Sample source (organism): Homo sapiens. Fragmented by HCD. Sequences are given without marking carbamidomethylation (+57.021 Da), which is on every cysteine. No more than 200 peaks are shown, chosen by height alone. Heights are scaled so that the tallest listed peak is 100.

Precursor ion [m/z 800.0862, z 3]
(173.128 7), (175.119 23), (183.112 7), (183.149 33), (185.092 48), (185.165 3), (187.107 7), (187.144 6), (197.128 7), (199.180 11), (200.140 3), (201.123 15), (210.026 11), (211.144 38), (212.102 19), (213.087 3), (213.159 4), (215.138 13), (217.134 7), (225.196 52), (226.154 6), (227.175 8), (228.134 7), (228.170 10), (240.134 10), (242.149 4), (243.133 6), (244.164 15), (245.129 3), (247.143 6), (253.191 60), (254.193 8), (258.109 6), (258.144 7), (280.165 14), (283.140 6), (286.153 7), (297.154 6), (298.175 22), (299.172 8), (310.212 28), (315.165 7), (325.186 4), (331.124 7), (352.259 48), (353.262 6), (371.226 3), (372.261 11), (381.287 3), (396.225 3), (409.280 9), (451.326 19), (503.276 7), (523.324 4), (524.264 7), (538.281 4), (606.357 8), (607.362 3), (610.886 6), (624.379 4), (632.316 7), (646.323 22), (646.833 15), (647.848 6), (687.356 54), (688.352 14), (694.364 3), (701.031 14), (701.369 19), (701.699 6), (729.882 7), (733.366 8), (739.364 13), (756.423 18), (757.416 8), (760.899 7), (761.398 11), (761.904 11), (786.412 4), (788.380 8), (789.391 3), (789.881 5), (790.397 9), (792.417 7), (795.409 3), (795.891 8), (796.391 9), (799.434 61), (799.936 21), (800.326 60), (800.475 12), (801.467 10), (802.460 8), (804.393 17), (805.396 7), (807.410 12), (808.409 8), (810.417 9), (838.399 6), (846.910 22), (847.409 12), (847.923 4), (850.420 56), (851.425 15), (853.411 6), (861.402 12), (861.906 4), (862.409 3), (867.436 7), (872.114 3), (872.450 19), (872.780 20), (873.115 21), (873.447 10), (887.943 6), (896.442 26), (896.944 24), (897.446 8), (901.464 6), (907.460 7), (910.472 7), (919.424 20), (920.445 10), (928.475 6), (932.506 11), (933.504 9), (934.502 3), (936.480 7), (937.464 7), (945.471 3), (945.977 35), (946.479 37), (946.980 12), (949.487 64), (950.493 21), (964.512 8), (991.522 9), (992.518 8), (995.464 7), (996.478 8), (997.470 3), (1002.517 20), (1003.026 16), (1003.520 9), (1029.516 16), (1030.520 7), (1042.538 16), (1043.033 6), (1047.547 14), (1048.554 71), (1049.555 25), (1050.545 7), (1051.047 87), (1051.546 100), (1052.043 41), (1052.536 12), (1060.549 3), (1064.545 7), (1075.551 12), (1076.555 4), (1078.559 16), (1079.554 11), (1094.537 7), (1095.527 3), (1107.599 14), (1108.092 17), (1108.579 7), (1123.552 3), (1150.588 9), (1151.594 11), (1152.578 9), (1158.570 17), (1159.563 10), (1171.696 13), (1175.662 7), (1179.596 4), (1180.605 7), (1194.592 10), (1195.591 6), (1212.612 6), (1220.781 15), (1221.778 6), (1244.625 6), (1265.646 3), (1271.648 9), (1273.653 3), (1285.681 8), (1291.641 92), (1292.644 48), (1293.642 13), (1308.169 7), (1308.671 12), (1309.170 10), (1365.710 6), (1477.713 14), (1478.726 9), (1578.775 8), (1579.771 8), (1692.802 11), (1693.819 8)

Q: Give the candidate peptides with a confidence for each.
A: SPLPLVVNTWPFKN(deam)ATEAAWR
Probability correct: 90%
Next best: none in contention

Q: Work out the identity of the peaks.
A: {"175.119": "y1+", "185.092": "b2+", "280.165": "b3-H2O+", "297.154": "internal VNT-H2O", "298.175": "b3+", "310.212": "internal PLV", "315.165": "internal VNT", "409.280": "internal PLVV", "503.276": "y4+", "523.324": "internal PLVVN", "524.264": "y9++", "632.316": "y5+", "646.323": "y11++", "701.031": "y18+++", "701.369": "y18+++ M+1", "701.699": "y18+++ M+2", "733.366": "y6+", "739.364": "y12++", "789.881": "y13++", "804.393": "y7+", "805.396": "y7+ M+1", "838.399": "y14-NH3++", "846.910": "y14++", "847.409": "y14++ M+1", "896.442": "y15++", "896.944": "y15++ M+1", "897.446": "y15++ M+2", "919.424": "y8+", "937.464": "y16-NH3++", "945.977": "y16++", "946.479": "y16++ M+1", "946.980": "y16++ M+2", "1002.517": "y17++", "1003.026": "y17++ M+1", "1003.520": "y17++ M+2", "1029.516": "y9-H2O+", "1030.520": "y9-H2O+ M+1", "1042.538": "y18-NH3++", "1043.033": "y18-NH3++ M+1", "1051.047": "y18++", "1051.546": "y18++ M+1", "1052.043": "y18++ M+2", "1194.592": "y10+", "1195.591": "y10+ M+1", "1291.641": "y11+", "1292.644": "y11+ M+1", "1293.642": "y11+ M+2", "1477.713": "y12+", "1478.726": "y12+ M+1", "1578.775": "y13+", "1579.771": "y13+ M+1", "1692.802": "y14+", "1693.819": "y14+ M+1"}